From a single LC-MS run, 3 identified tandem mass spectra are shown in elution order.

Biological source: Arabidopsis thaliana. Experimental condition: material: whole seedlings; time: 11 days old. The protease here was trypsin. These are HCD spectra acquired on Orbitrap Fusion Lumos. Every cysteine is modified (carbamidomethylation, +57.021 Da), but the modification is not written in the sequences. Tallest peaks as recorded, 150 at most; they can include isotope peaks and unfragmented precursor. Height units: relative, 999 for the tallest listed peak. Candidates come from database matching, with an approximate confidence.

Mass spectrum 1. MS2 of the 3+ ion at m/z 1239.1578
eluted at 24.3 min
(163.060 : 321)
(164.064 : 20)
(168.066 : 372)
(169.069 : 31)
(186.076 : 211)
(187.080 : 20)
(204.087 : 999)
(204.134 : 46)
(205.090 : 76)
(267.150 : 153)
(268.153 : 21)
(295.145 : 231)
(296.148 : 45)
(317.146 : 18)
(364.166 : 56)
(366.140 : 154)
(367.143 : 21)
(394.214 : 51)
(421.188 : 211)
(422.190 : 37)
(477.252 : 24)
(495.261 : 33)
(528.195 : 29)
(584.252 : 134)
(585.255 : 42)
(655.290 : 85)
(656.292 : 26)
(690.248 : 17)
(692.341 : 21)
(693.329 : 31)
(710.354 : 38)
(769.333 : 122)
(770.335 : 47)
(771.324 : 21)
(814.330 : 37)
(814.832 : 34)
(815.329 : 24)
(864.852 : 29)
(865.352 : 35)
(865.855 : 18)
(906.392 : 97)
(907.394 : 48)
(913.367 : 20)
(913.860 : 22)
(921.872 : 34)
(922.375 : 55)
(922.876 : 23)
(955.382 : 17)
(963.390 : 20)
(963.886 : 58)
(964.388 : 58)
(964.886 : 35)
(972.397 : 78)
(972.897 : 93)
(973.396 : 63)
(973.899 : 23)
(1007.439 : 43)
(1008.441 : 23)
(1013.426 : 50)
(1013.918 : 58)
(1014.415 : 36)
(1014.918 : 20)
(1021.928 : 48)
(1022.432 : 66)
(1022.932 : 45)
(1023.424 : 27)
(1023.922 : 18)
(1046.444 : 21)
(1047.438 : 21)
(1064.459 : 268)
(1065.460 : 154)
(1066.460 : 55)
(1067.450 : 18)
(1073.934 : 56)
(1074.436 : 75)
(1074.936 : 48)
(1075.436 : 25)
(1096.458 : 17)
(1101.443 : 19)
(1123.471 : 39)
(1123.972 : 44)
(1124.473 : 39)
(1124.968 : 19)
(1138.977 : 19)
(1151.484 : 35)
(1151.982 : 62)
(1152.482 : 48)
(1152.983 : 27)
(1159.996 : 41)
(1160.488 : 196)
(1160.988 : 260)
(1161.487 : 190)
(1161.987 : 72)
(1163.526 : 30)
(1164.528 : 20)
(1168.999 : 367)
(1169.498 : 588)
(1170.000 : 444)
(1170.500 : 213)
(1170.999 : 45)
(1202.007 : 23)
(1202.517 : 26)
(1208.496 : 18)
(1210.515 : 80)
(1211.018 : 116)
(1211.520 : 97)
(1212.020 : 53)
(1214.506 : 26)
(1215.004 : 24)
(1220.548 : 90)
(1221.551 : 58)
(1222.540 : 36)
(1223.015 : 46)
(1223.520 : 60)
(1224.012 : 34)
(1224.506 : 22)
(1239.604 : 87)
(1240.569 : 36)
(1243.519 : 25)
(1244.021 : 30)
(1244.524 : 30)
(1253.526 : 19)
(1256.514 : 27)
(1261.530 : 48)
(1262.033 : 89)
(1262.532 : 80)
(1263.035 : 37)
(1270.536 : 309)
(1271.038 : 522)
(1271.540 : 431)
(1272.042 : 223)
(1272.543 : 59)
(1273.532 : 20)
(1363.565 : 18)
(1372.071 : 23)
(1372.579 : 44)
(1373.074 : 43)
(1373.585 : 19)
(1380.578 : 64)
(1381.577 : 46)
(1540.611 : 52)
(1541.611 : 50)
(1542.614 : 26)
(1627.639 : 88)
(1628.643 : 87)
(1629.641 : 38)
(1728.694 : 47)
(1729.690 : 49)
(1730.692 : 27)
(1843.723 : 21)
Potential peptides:
1. FFVTN[+1378.4757]TSCCGVGTHNAYGCGK (strong, 90%)
Mass error: -0.4 ppm; Bond coverage: 18 of 20
Peak annotations: 168.066 [ox HexNAc-2H2O] | 169.069 [ox HexNAc-2H2O 13C] | 186.076 [ox HexNAc-H2O] | 187.080 [ox HexNAc-H2O 13C] | 204.087 [ox HexNAc] | 204.134 [y2] | 205.090 [ox HexNAc 13C] | 267.150 [a2] | 268.153 [a2 13C] | 295.145 [b2] | 296.148 [b2 13C] | 317.146 [TNT internal] | 364.166 [y3] | 366.140 [ox HexHexNAc] | 367.143 [ox HexHexNAc 13C] | 394.214 [b3] | 421.188 [y4] | 422.190 [y4 13C] | 477.252 [b4-H2O] | 495.261 [b4] | 528.195 [ox Hex2HexNAc] | 584.252 [y5] | 585.255 [y5 13C] | 655.290 [y6] | 656.292 [y6 13C] | 692.341 [b6-H2O] | 693.329 [b6-NH3] | 710.354 [b6] | 769.333 [y7] | 770.335 [y7 13C] | 814.330 [y15++] | 814.832 [y15++ 13C] | 815.329 [y15++ 13C2] | 864.852 [y16++] | 865.352 [y16++ 13C] | 865.855 [y16++ 13C2] | 906.392 [y8] | 907.394 [y8 13C] | 913.367 [y17-NH3++] | 921.872 [y17++] | 922.375 [y17++ 13C] | 922.876 [y17++ 13C2] | 963.390 [y18-H2O++] | 963.886 [y18-NH3++] | 964.388 [y18-NH3++ 13C] | 964.886 [y18-NH3++ 13C2] | 972.397 [y18++] | 972.897 [y18++ 13C] | 973.396 [y18++ 13C2] | 973.899 [y18++ 13C3] | 1007.439 [y9] | 1008.441 [y9 13C] | 1013.426 [y19-NH3++] | 1013.918 [y19-NH3++ 13C] | 1014.415 [y19-NH3++ 13C2] | 1014.918 [y19-NH3++ 13C3] | 1021.928 [y19++] | 1022.432 [y19++ 13C] | 1022.932 [y19++ 13C2] | 1046.444 [y10-H2O] | 1047.438 [y10-NH3] | 1064.459 [y10] | 1065.460 [y10 13C] | 1066.460 [y10 13C2] | 1163.526 [y11] | 1164.528 [y11 13C] | 1168.999 [Y0++] | 1169.498 [Y0++ 13C] | 1170.000 [Y0++ 13C2] | 1170.500 [Y0++ 13C3] | 1220.548 [y12] | 1221.551 [y12 13C] | 1256.514 [b11-NH3] | 1270.536 [Y1++] | 1271.038 [Y1++ 13C] | 1271.540 [Y1++ 13C2] | 1272.042 [Y1++ 13C3] | 1363.565 [y13-NH3] | 1372.071 [Y2++] | 1372.579 [Y2++ 13C] | 1373.074 [Y2++ 13C2] | 1373.585 [Y2++ 13C3] | 1380.578 [y13] | 1381.577 [y13 13C] | 1540.611 [y14] | 1541.611 [y14 13C] | 1542.614 [y14 13C2] | 1627.639 [y15] | 1628.643 [y15 13C] | 1629.641 [y15 13C2] | 1728.694 [y16] | 1729.690 [y16 13C] | 1730.692 [y16 13C2]

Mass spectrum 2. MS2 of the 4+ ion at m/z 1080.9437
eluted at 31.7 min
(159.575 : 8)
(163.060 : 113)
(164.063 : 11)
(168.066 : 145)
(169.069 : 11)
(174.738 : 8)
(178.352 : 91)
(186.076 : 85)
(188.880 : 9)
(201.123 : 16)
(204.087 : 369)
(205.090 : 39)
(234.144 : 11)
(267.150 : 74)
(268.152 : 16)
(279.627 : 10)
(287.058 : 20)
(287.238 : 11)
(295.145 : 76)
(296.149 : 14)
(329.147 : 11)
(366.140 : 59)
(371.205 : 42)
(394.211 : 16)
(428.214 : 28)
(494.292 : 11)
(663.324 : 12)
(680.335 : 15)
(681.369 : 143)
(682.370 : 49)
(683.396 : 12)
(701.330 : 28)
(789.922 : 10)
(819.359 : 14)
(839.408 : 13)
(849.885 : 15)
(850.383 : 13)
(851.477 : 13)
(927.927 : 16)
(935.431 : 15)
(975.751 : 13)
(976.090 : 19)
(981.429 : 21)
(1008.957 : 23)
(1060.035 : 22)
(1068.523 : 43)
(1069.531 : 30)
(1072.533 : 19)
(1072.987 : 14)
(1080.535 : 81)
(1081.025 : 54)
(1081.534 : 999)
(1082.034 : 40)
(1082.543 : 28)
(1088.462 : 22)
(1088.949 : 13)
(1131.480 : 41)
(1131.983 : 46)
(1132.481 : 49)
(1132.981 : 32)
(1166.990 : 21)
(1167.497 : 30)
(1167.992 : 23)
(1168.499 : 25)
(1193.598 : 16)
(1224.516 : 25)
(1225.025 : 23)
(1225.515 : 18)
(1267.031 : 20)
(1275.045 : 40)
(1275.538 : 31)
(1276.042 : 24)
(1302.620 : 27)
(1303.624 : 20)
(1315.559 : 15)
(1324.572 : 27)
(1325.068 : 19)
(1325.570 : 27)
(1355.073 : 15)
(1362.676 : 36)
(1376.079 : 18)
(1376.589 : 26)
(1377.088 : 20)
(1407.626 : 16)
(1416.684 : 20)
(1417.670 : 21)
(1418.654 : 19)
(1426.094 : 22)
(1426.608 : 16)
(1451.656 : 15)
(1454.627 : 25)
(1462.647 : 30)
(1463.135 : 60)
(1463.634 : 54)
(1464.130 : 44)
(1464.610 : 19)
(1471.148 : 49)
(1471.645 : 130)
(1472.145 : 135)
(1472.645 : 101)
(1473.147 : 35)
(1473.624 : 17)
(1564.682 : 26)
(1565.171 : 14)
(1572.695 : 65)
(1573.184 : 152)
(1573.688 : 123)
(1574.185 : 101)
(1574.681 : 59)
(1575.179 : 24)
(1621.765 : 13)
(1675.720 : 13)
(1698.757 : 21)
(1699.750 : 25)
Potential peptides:
1. FFVTN[+1378.4757]ASCCGVGSHDAYGCGLPNVHSK at M+1 (strong, 90%)
Bond coverage: 13 of 26
Peak annotations: 168.066 [ox HexNAc-2H2O] | 169.069 [ox HexNAc-2H2O 13C] | 186.076 [ox HexNAc-H2O] | 201.123 [VT internal] | 204.087 [ox HexNAc] | 205.090 [ox HexNAc 13C] | 234.144 [y2] | 267.150 [a2] | 268.152 [a2 13C] | 295.145 [b2] | 296.149 [b2 13C] | 366.140 [ox HexHexNAc] | 371.205 [y3] | 394.211 [b3] | 663.324 [b6-NH3] | 680.335 [b6] | 681.369 [y6] | 682.370 [y6 13C] | 849.885 [y16++] | 850.383 [y16++ 13C] | 851.477 [y8] | 927.927 [y18++] | 1068.523 [y10] | 1069.531 [y10 13C] | 1131.480 [y21++] | 1131.983 [y21++ 13C] | 1132.481 [y21++ 13C2] | 1132.981 [y21++ 13C3] | 1166.990 [y22++] | 1167.497 [y22++ 13C] | 1167.992 [y22++ 13C2] | 1168.499 [y22++ 13C3] | 1224.516 [Y4+++] | 1302.620 [y12] | 1303.624 [y12 13C] | 1315.559 [y25-NH3++] | 1417.670 [y13] | 1471.148 [Y0++] | 1471.645 [Y0++ 13C] | 1472.145 [Y0++ 13C2] | 1472.645 [Y0++ 13C3] | 1572.695 [Y1++] | 1573.184 [Y1++ 13C] | 1573.688 [Y1++ 13C2] | 1574.185 [Y1++ 13C3] | 1698.757 [y16] | 1699.750 [y16 13C]

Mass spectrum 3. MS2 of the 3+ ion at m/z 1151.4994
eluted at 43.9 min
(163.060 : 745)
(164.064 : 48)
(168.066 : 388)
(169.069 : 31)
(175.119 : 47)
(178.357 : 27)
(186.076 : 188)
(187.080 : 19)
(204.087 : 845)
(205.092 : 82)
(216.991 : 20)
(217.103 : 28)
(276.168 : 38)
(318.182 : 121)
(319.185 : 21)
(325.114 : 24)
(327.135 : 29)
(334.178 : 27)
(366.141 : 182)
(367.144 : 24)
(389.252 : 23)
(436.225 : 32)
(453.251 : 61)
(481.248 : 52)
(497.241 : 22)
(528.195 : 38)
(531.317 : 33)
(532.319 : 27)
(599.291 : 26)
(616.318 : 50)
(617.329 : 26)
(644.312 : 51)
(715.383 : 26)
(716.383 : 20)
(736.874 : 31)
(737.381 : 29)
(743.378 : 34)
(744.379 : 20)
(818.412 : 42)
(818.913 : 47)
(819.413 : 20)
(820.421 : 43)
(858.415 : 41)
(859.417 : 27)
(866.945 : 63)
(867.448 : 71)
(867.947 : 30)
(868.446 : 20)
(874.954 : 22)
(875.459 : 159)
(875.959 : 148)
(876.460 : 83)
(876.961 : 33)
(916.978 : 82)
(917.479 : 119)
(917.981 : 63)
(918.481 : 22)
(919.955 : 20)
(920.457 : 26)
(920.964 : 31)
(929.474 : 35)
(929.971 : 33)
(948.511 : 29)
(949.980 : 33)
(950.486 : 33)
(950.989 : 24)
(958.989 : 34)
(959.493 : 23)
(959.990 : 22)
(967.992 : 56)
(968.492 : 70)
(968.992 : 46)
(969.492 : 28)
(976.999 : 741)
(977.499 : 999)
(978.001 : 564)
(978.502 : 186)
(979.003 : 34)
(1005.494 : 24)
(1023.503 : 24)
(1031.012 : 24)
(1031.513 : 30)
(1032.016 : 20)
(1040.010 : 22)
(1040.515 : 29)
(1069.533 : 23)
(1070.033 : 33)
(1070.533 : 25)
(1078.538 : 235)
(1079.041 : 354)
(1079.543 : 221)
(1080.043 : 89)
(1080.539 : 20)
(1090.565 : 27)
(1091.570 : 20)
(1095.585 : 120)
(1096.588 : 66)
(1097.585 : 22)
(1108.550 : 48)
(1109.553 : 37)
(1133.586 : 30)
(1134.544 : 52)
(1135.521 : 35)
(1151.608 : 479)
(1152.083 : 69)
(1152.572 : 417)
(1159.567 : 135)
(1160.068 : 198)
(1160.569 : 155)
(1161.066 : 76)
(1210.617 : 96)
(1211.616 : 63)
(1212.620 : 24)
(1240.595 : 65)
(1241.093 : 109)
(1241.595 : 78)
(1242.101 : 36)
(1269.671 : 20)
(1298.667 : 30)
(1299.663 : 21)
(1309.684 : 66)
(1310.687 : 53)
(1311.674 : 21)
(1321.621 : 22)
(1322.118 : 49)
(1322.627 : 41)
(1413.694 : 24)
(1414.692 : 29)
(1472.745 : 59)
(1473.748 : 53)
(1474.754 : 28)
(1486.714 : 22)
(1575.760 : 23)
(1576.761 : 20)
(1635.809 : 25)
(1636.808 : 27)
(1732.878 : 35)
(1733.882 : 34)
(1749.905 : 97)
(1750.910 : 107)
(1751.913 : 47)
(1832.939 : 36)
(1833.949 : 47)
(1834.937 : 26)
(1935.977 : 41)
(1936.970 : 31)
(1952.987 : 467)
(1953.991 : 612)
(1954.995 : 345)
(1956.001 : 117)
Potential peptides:
1. FGLYYVDFKNN[+1702.5813]LTR (strong, 90%)
Mass error: +1.9 ppm; Bond coverage: 9 of 13
Peak annotations: 168.066 [ox HexNAc-2H2O] | 169.069 [ox HexNAc-2H2O 13C] | 175.119 [y1] | 186.076 [ox HexNAc-H2O] | 187.080 [ox HexNAc-H2O 13C] | 204.087 [ox HexNAc] | 205.092 [ox HexNAc 13C] | 276.168 [y2] | 318.182 [b3] | 319.185 [b3 13C] | 327.135 [YY internal] | 334.178 [GLY internal] | 366.141 [ox HexHexNAc] | 367.144 [ox HexHexNAc 13C] | 389.252 [y3] | 453.251 [a4] | 481.248 [b4] | 497.241 [GLYY internal] | 528.195 [ox Hex2HexNAc] | 616.318 [a5] | 617.329 [y5] | 644.312 [b5] | 715.383 [a6] | 716.383 [a6 13C] | 743.378 [b6] | 744.379 [b6 13C] | 858.415 [b7] | 859.417 [b7 13C] | 875.459 [y7-NH3] | 876.460 [y7-NH3 13C] | 976.999 [Y1++] | 977.499 [Y1++ 13C] | 978.001 [Y1++ 13C2] | 978.502 [Y1++ 13C3] | 1078.538 [Y2++] | 1079.041 [Y2++ 13C] | 1079.543 [Y2++ 13C2] | 1080.043 [Y2++ 13C3] | 1133.586 [b9] | 1159.567 [Y3++] | 1160.068 [Y3++ 13C] | 1160.569 [Y3++ 13C2] | 1161.066 [Y3++ 13C3] | 1240.595 [Y4++] | 1241.093 [Y4++ 13C] | 1241.595 [Y4++ 13C2] | 1242.101 [Y4++ 13C3] | 1269.671 [y10] | 1321.621 [Y5++] | 1322.118 [Y5++ 13C] | 1322.627 [Y5++ 13C2] | 1414.692 [y11-H2O] | 1575.760 [b13] | 1576.761 [b13 13C] | 1749.905 [Y0] | 1750.910 [Y0 13C] | 1751.913 [Y0 13C2] | 1952.987 [Y1] | 1953.991 [Y1 13C] | 1954.995 [Y1 13C2] | 1956.001 [Y1 13C3]